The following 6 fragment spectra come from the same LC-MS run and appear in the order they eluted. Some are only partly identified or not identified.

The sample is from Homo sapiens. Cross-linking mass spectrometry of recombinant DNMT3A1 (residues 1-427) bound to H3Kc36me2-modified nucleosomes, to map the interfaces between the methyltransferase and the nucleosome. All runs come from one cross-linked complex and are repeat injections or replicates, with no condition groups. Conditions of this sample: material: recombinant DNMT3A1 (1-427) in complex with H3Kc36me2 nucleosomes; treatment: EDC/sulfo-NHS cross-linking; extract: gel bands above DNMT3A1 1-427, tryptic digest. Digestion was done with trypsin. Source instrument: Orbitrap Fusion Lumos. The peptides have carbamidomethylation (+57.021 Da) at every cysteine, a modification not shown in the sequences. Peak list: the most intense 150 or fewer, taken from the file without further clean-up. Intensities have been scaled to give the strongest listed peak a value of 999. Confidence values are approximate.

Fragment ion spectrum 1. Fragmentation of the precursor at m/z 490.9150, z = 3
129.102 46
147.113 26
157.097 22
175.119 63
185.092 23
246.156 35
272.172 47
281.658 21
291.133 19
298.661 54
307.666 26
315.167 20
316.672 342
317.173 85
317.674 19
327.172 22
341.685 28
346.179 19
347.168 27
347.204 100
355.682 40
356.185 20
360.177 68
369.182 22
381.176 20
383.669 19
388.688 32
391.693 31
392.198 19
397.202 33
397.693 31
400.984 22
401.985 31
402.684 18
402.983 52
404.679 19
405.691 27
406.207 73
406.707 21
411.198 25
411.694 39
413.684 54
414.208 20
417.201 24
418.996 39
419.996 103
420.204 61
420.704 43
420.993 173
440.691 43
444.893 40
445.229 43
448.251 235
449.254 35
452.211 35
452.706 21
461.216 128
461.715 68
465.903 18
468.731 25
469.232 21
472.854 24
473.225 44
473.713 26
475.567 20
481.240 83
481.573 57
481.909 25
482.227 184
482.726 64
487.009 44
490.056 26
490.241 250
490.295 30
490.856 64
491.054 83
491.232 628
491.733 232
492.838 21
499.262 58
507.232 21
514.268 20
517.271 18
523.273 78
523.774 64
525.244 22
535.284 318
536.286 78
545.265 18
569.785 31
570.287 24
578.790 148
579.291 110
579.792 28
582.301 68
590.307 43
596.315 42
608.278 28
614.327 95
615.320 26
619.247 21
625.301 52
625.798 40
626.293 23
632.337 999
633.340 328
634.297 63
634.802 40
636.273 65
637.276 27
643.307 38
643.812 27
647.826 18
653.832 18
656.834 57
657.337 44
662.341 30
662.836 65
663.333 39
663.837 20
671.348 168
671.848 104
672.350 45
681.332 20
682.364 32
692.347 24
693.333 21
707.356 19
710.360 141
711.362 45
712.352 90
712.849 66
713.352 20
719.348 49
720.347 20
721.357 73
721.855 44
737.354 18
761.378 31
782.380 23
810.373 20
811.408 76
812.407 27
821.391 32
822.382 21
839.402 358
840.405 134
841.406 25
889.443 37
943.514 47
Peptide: GKEE(-18.01)RQEPSTTAR (fairly high, 90%)
Molecular formula: C59H99N21O23
Share of listed intensity explained: 48%
Backbone bonds with an ion: 12 of 12
Protein: DNA (cytosine-5)-methyltransferase 3A (DNMT3A, Q9Y6K1)
Peaks accounted for: 632.337 [y6] | 839.402 [b7] | 316.672 [y6++] | 633.340 [y6 isotope] | 535.284 [y5] | 448.251 [y4] | 578.790 [y10++] | 710.360 [b6] | 840.405 [b7 isotope] | 579.291 [y10++ isotope] | 347.204 [y3] | 614.327 [y6-H2O] | 317.173 [y6++ isotope] | 536.286 [y5 isotope] | 523.273 [y9++] | 811.408 [a7] | 582.301 [b5] | 523.774 [y9++ isotope] | 175.119 [y1] | 420.204 [b7++] | 711.362 [b6 isotope] | 420.704 [b7++ isotope] | 355.682 [b6++] | 411.694 [b7-NH3++] | 643.307 [y11++] | 889.443 [y8] | 246.156 [y2] | 449.254 [y4 isotope] | 821.391 [b7-H2O] | 682.364 [a6] | 761.378 [y7] | 569.785 [y10-H2O++] | 579.792 [y10++ 2nd isotope] | 812.407 [a7 isotope] | 347.168 [b6-NH3++] | 643.812 [y11++ isotope] | 307.666 [y6-H2O++] | 468.731 [b8++] | 411.198 [b7-H2O++] | 841.406 [b7 2nd isotope] | 692.347 [b6-H2O] | 570.287 [y10-H2O++ isotope] | 185.092 [int PS] | 157.097 [int PS-CO] | 525.244 [int EE(-18.01)RQ] | 693.333 [b6-NH3] | 469.232 [b8++ isotope] | 822.382 [b7-NH3] | 414.208 [int RQE] | 514.268 [y9-H2O++] | 356.185 [b6++ isotope] | 315.167 [b3] | 707.356 [y12++] | 317.674 [y6++ 2nd isotope] | 517.271 [y5-H2O]

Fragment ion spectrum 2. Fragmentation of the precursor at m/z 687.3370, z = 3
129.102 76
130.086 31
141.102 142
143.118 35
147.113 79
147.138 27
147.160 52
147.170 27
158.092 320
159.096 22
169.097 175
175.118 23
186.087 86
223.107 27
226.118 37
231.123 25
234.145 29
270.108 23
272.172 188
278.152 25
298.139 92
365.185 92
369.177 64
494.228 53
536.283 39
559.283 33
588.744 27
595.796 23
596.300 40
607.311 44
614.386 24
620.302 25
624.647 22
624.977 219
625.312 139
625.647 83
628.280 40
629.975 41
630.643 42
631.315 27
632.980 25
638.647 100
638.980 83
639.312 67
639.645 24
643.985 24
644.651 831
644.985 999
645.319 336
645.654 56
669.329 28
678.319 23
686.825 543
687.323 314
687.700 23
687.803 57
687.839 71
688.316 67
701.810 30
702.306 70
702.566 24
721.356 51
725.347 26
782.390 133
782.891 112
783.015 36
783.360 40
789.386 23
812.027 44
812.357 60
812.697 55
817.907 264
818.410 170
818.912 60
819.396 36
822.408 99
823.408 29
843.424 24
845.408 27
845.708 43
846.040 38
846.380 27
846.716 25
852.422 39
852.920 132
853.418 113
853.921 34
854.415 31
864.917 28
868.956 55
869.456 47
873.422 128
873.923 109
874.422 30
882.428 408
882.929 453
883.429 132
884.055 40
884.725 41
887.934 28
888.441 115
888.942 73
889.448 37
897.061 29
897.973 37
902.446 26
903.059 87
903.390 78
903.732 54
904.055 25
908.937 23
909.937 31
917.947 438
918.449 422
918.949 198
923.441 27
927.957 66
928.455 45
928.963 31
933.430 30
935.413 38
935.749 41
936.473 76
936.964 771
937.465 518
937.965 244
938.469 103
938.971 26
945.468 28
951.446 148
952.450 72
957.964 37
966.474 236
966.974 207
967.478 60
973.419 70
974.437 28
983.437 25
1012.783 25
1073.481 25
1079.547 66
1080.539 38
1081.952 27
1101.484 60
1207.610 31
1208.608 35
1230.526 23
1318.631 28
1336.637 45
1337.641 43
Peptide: GAPAEAGK(+42.01)EQKETNIESMK (fairly high, 90%)
Molecular formula: C85H142N24O33S
Share of listed intensity explained: 49%
Backbone bonds with an ion: 16 of 18
Protein: DNA (cytosine-5)-methyltransferase 3A (DNMT3A, Q9Y6K1)
Peaks accounted for: 644.985 [y17+++ isotope] | 644.651 [y17+++] | 882.929 [y15++ isotope] | 917.947 [y16++] | 918.449 [y16++ isotope] | 882.428 [y15++] | 645.319 [y17+++ 2nd isotope] | 817.907 [y14++] | 966.474 [y17++] | 966.974 [y17++ isotope] | 918.949 [y16++ 2nd isotope] | 818.410 [y14++ isotope] | 951.446 [y8] | 782.390 [y13++] | 883.429 [y15++ 2nd isotope] | 873.422 [y15-H2O++] | 782.891 [y13++ isotope] | 873.923 [y15-H2O++ isotope] | 822.408 [y7] | 298.139 [int PAE] | 365.185 [y3] | 147.113 [y1] | 129.102 [y1-H2O] | 952.450 [y8 isotope] | 1079.547 [y9] | 369.177 [int APAE] | 818.912 [y14++ 2nd isotope] | 967.478 [y17++ 2nd isotope] | 645.654 [y17+++ 3rd isotope] | 494.228 [y4] | 721.356 [y6] | 1336.637 [y11] | 607.311 [y5] | 1337.641 [y11 isotope] | 596.300 [int PAEAGK(+42.01)] | 957.964 [y17-NH3++] | 226.118 [b3] | 143.118 [immonium K(ac)] | 1208.608 [y10 isotope] | 130.086 [y1-NH3] | 1207.610 [y10] | 874.422 [y15-H2O++ 2nd isotope] | 933.430 [y8-H2O] | 823.408 [y7 isotope] | 1318.631 [y11-H2O] | 278.152 [y2] | 595.796 [y10-NH3++] | 908.937 [y16-H2O++]

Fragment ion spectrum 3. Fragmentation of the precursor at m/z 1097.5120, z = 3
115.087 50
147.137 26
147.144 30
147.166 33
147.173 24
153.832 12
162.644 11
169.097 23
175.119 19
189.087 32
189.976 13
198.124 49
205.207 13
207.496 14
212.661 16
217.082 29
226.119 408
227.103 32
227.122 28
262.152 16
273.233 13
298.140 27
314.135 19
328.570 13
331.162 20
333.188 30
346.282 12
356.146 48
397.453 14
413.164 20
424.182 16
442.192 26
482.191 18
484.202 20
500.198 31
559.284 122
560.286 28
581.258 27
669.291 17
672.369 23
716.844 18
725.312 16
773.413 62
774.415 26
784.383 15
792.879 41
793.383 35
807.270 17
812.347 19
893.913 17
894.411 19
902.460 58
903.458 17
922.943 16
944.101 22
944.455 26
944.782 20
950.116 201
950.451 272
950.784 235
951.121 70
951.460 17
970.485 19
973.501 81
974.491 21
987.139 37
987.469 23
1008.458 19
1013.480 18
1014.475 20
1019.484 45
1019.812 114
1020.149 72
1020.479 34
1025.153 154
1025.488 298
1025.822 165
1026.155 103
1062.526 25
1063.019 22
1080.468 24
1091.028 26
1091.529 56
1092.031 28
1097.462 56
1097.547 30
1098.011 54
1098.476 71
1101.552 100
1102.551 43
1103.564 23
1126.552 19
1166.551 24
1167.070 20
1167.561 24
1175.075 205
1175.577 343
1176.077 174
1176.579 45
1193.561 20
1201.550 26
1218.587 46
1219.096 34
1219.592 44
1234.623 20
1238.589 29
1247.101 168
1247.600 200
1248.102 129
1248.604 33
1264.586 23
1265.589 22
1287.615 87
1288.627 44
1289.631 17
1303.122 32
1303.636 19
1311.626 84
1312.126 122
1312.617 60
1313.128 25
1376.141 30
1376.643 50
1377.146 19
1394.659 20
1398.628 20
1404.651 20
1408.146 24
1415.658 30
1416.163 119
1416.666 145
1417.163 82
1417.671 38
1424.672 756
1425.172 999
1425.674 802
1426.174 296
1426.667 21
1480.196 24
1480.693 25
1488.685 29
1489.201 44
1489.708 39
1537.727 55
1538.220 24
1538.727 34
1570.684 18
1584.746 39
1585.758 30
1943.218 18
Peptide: unidentified

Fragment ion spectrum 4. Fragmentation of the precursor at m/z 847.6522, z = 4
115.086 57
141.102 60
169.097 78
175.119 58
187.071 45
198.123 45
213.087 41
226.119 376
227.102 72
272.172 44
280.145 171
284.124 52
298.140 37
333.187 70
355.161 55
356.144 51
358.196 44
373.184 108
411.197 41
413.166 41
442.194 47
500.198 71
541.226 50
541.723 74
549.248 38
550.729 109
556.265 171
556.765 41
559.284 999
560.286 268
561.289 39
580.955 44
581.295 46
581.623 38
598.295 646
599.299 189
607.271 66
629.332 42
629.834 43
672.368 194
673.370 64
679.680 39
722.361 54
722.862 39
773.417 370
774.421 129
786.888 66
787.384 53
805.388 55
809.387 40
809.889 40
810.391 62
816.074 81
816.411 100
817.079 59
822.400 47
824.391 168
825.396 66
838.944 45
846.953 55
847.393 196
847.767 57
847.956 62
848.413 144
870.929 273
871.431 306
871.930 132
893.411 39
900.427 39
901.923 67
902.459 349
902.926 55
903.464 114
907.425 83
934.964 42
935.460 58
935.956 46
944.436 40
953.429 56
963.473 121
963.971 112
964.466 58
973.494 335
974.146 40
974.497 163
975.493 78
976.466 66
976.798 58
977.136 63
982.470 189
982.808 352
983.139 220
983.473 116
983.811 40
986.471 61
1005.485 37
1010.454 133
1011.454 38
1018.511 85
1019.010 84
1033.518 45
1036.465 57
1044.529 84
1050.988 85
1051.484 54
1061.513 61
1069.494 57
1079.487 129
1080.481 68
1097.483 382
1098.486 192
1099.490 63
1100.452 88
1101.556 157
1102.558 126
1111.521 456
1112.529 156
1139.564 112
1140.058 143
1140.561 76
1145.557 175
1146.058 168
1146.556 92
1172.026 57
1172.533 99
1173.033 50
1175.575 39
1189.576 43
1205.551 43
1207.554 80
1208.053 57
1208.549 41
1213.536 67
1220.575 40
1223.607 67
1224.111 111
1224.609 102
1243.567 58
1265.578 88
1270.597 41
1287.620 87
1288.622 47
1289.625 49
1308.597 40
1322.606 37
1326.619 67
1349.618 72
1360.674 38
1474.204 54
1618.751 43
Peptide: RSEPQPEEGSPAGGQ(-17.03)KGGAPAEGEGAAETLPEASR (very low, 35%)
Peaks accounted for: 559.284 [y5] | 598.295 [b5] | 1097.483 [b10] | 226.119 [int PQ] | 773.417 [y7] | 902.459 [y8] | 973.494 [y9] | 560.286 [y5 isotope] | 672.368 [y6] | 1098.486 [b10 isotope] | 599.299 [b5 isotope] | 280.145 [y5++] | 824.391 [b7] | 974.497 [y9 isotope] | 1101.556 [y11] | 1010.454 [b9] | 774.421 [y7 isotope] | 1079.487 [b23++] | 1102.558 [y11 isotope] | 903.464 [y8 isotope] | 373.184 [b3] | 1172.533 [b25++] | 1265.578 [b12] | 1287.620 [y13] | 1050.988 [b22++] | 1044.529 [y10] | 169.097 [int PA] | 975.493 [y9 2nd isotope] | 1349.618 [b29-H2O++] | 227.102 [int EP] | 500.198 [int PEEGS] | 333.187 [y3] | 825.396 [b7 isotope] | 673.370 [y6 isotope] | 1099.490 [b10 2nd isotope] | 986.471 [b21++] | 141.102 [int PA-CO] | 175.119 [y1] | 1243.567 [b27++] | 1069.494 [a10] | 953.429 [b8] | 355.161 [int EPQ] | 1051.484 [b22++ isotope] | 356.144 [int PEE] | 1173.033 [b25++ isotope] | 541.226 [int PAEGEG] | 1289.625 [y13 2nd isotope] | 1288.622 [y13 isotope] | 442.194 [int SEPQ] | 187.071 [int EG] | 198.123 [int PQ-CO] | 1189.576 [y26++] | 1618.751 [b16] | 1270.597 [y13-NH3] | 413.166 [int PEEG] | 893.411 [b19-H2O++] | 561.289 [y5 2nd isotope] | 549.248 [b10++] | 1011.454 [b9 isotope] | 298.140 [int PAE] | 1322.606 [b13]

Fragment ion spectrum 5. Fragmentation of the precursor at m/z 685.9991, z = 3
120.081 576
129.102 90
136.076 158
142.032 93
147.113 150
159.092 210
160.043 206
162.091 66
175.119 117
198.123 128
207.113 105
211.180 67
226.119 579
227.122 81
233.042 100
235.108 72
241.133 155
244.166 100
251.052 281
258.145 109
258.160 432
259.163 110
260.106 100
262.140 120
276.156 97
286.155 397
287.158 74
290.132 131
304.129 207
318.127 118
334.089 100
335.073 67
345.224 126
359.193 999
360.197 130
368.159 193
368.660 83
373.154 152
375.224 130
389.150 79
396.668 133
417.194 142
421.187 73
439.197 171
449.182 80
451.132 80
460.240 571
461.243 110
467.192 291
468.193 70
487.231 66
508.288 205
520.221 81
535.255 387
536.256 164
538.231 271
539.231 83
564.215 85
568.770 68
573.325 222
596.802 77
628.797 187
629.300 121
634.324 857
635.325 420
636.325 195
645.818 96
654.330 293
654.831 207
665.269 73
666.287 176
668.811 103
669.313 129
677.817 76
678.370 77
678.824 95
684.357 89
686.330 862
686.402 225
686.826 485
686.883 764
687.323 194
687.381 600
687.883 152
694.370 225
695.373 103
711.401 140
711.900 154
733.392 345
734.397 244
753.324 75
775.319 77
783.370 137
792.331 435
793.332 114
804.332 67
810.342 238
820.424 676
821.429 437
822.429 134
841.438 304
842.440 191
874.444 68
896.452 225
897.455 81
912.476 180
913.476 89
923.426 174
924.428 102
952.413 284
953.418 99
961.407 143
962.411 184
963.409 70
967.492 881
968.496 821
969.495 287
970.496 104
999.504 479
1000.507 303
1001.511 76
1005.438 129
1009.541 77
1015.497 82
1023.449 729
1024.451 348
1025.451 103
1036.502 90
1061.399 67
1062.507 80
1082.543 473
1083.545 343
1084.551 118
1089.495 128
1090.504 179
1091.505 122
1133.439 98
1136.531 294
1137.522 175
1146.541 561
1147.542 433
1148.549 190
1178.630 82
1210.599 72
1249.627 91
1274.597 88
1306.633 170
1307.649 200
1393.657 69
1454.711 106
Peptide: WVMWFGD(-18.01)GKFSVVCVEK (low, 55%)
Peaks accounted for: 967.492 [y8] | 634.324 [y5] | 968.496 [y8 isotope] | 820.424 [y7] | 120.081 [immonium F] | 821.429 [y7 isotope] | 258.160 [a2] | 635.325 [y5 isotope] | 286.155 [b2] | 535.255 [y4] | 733.392 [y6] | 969.495 [y8 2nd isotope] | 734.397 [y6 isotope] | 159.092 [immonium W] | 636.325 [y5 2nd isotope] | 536.256 [y4 isotope] | 147.113 [y1] | 961.407 [b8] | 417.194 [b3] | 822.429 [y7 2nd isotope] | 375.224 [y3] | 1089.495 [b9] | 259.163 [a2 isotope] | 258.145 [y2-H2O] | 970.496 [y8 3rd isotope] | 276.156 [y2] | 1249.627 [y11] | 129.102 [y1-H2O] | 389.150 [int CVE] | 287.158 [b2 isotope]

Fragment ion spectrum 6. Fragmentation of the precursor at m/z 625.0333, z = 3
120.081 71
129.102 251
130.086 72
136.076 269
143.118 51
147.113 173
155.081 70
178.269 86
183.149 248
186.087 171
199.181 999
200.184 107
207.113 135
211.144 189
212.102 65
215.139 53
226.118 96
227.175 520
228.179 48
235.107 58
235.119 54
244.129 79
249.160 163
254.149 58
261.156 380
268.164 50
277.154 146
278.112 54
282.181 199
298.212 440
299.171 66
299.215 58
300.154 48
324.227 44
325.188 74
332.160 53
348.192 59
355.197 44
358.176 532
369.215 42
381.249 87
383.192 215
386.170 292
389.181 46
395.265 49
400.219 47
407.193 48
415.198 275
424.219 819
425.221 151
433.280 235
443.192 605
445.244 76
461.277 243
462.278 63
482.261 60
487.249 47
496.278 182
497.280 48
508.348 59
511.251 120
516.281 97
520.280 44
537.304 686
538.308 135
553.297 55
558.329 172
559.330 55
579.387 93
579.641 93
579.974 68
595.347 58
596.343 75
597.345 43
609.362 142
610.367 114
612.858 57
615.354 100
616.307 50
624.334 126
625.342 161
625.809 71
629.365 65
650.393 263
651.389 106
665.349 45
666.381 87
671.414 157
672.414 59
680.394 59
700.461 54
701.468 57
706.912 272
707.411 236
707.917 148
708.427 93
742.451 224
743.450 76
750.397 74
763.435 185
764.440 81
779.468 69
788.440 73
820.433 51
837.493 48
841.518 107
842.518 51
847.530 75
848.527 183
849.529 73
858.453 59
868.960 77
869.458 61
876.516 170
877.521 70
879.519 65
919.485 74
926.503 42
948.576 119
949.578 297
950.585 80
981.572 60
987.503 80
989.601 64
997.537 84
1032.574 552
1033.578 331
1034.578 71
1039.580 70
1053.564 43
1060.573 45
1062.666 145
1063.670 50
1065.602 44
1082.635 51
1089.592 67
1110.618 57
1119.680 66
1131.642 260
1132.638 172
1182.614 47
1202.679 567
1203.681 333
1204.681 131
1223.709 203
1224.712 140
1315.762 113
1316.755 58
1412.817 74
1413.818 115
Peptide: LIAYPIAVE(-18.01)ALSLIYNK (low, 55%); else LIAYPIAVEALS(-18.01)LIYNK (very low, 35%)
Positional isomers that this scan does not fully resolve.
Protein: Maltose/maltodextrin-binding periplasmic protein (malE, P0AEX9)
Peaks accounted for for the leading candidate: 199.181 [a2] | 424.219 [y3] | 537.304 [y4] | 1202.679 [y11] | 1032.574 [y9] | 227.175 [b2] | 298.212 [b3] | 261.156 [y2] | 1203.681 [y11 isotope] | 1033.578 [y9 isotope] | 706.912 [y13++] | 136.076 [immonium Y] | 650.393 [y5] | 1131.642 [y10] | 129.102 [y1-H2O] | 183.149 [int PI-CO] | 461.277 [b4] | 707.411 [y13++ isotope] | 433.280 [a4] | 742.451 [b7] | 383.192 [int E(-18.01)ALS] | 1223.709 [b12] | 282.181 [int PIA] | 211.144 [int PI] | 147.113 [y1] | 558.329 [b5] | 1132.638 [y10 isotope] | 249.160 [int IY-CO] | 671.414 [b6] | 425.221 [y3 isotope] | 707.917 [y13++ 2nd isotope] | 277.154 [int IY] | 1224.712 [b12 isotope] | 538.308 [y4 isotope] | 207.113 [int AY-CO] | 1204.681 [y11 2nd isotope] | 1413.818 [y13 isotope] | 1315.762 [y12] | 841.518 [b8] | 200.184 [a2 isotope] | 381.249 [int PIAV] | 244.129 [y2-NH3] | 445.244 [int IAYP] | 743.450 [b7 isotope] | 1412.817 [y13] | 788.440 [y14++] | 130.086 [y1-NH3] | 1034.578 [y9 2nd isotope] | 462.278 [b4 isotope] | 348.192 [int IAY] | 672.414 [b6 isotope] | 299.215 [b3 isotope] | 235.107 [int AY] | 1316.755 [y12 isotope] | 559.330 [b5 isotope] | 278.112 [int YN] | 332.160 [int AYP] | 842.518 [b8 isotope] | 228.179 [b2 isotope] | 407.193 [y3-NH3] | 520.280 [y4-NH3] | 369.215 [y6++]